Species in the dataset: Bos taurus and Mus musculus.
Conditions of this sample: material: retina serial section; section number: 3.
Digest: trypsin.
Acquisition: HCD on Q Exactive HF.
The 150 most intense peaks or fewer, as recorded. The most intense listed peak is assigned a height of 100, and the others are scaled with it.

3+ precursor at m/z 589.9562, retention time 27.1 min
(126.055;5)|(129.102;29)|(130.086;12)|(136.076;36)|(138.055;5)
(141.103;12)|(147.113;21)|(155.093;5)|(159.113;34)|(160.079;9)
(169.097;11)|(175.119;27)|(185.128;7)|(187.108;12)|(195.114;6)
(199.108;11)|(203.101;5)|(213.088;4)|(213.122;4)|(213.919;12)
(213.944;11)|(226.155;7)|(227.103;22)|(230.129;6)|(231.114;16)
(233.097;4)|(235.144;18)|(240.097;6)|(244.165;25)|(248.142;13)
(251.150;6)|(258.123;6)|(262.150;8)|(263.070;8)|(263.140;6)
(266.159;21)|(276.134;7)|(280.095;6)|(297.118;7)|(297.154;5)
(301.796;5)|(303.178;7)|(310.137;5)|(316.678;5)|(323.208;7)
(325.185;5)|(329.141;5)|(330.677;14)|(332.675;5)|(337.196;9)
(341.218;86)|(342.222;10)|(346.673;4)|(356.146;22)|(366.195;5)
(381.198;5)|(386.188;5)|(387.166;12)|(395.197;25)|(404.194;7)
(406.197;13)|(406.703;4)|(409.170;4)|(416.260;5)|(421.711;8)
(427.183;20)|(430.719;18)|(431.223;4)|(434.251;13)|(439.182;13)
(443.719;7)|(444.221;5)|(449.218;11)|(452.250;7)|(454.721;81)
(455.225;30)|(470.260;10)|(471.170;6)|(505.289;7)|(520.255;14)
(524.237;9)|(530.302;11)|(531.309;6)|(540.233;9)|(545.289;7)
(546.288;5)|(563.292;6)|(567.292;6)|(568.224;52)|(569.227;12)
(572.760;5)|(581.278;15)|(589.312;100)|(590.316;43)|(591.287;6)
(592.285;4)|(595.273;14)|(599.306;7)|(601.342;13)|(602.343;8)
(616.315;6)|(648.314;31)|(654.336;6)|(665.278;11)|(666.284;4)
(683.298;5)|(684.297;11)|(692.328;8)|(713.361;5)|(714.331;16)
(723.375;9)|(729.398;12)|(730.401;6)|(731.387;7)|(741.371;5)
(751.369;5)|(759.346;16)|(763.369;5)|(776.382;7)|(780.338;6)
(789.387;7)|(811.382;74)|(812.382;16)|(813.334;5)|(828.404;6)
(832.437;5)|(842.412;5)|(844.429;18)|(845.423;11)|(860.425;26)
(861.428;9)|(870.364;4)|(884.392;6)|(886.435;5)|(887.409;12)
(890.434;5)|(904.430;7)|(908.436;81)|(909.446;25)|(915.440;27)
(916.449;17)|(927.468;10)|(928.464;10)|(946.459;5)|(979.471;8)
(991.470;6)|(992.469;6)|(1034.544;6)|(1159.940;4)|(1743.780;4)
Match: HKPAPEEAPPDEEPPK
Posterior probability: 0.99
Modifications: none; Elemental formula: C78H118N20O27; Theoretical neutral mass: 1766.8475 Da; Explained intensity: 46%; Cleavages seen: 12 of 15; Source protein: Rod outer segment membrane protein 1 (Rom1, P32958); Position in protein: 330-345; Measured neutral mass: 1766.847 Da; Termini: one end was not made by the enzyme; Stretches of unproven order: H1-K2, P3-A4, P5-E6
Peak identities: y1-H2O 129.102, y1-NH3 130.086, y1 147.113, y2-H2O 226.155, y2 244.165, b2 266.159, int PPD 310.137, y3-H2O 323.208, b6++ 330.677, y3 341.218, y3 isotope 342.222, int PEE 356.146, b7-H2O++ 386.188, b7++ 395.197, y7++ 406.197, b8-H2O++ 421.711, int APEE 427.183, b8++ 430.719, b8++ isotope 431.223, b4 434.251, int PPDE 439.182, y4-H2O 452.250, y8++ 454.721, y8++ isotope 455.225, y4 470.260, int PDEE 471.170, int PAPEE 524.237, int PPDEE 568.224, int PPDEE isotope 569.227, int PAPEEA 595.273, y5 599.306, int PPDEEP 665.278, int PPDEEP isotope 666.284, y6 714.331, b7 789.387, y7 811.382, y7 isotope 812.382, a8 832.437, b8-H2O 842.412, b8 860.425, b8 isotope 861.428, y8-H2O 890.434, y8 908.436, y8 isotope 909.446, y9 979.471